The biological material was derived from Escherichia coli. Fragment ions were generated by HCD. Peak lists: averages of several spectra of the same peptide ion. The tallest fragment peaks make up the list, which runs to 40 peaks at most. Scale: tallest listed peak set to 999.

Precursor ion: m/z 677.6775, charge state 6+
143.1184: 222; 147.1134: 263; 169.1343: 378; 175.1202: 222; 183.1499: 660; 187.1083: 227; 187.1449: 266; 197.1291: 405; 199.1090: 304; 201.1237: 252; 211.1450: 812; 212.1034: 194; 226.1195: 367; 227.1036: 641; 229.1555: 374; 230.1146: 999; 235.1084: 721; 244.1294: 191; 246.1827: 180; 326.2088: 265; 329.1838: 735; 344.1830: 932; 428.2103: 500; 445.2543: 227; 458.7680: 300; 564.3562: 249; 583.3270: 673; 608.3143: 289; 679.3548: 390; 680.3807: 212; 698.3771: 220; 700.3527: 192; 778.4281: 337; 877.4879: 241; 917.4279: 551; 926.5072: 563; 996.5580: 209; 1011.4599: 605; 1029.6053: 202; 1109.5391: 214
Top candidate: SDTQRELEETIRPYDMGITLLDVNFQAARPPEEVK (tentative, 60%)
Fragment assignments:
147.1134	y1
246.1827	y2
698.3771	y6
996.5580	y9
917.4279	b15^2+
1011.4599	b17^2+
229.1555	y2-NH3
244.1294	y4-NH3^2+
583.3270	y5-H2O
680.3807	y6-H2O
1109.5391	b19-H2O^2+
344.1830	internal ETI